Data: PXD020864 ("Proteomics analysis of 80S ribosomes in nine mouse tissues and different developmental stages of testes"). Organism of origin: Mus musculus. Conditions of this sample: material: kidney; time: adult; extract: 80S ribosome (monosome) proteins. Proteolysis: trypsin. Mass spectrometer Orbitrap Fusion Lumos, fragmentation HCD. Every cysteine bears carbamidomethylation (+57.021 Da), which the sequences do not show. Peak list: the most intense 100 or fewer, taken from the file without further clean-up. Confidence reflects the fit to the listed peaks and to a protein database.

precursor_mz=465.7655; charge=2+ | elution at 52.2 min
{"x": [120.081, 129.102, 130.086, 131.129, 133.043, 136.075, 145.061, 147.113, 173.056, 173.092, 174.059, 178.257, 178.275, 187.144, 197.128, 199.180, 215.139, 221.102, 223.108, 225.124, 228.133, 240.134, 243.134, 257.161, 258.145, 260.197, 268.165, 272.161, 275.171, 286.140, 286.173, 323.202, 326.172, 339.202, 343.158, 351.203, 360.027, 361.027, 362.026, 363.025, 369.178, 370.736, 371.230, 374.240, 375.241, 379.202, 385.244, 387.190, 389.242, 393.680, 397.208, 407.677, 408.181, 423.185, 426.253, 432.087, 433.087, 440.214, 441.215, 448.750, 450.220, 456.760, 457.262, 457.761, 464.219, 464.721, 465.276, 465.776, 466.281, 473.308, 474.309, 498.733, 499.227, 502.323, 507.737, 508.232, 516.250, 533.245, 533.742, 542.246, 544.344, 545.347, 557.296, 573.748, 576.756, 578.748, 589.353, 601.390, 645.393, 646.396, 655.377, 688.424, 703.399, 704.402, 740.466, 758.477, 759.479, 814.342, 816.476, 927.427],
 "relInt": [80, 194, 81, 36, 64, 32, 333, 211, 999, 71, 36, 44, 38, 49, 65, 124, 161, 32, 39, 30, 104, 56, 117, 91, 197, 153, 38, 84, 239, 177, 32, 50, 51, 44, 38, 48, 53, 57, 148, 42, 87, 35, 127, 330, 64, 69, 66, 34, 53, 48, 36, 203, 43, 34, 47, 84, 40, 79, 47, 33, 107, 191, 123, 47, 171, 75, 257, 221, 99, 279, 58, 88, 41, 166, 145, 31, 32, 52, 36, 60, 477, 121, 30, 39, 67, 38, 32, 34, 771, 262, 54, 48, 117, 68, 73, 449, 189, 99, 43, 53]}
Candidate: (carb)-ELTAVVQK
Probability: 0.90
Alternatives: nothing close
Elemental formula: C40H71N11O14
Mass error: -1.9 ppm
Share of listed intensity explained: 62%
From protein: Small ribosomal subunit protein uS3 (Rps3, P62908)
Location: 68-75
Precursor neutral mass: 929.516 Da
Order taken from the database: none
Assignments: 129.102 [y1-H2O]; 130.086 [y1-NH3]; 145.061 [a1]; 147.113 [y1]; 173.056 [b1]; 173.092 [internal TA]; 174.059 [b1 M+1]; 187.144 [internal LT-CO]; 197.128 [internal LT-H2O]; 215.139 [internal LT]; 228.133 [internal VQ]; 257.161 [y2-H2O]; 258.145 [a2]; 272.161 [internal TAV]; 275.171 [y2]; 286.140 [b2]; 323.202 [y6(2+)]; 369.178 [b3-H2O]; 370.736 [y7-H2O(2+)]; 371.230 [y7-NH3(2+)]; 374.240 [y3]; 375.241 [y3 M+1]; 385.244 [internal LTAV]; 387.190 [b3]; 440.214 [b4-H2O]; 441.215 [b4-H2O M+1]; 456.760 [parent-H2O(2+)]; 457.262 [parent-H2O(2+) M+1]; 457.761 [parent-H2O(2+) M+2]; 473.308 [y4]; 474.309 [y4 M+1]; 544.344 [y5]; 545.347 [y5 M+1]; 557.296 [b5]; 645.393 [y6]; 646.396 [y6 M+1]; 740.466 [y7-H2O]; 758.477 [y7]; 759.479 [y7 M+1]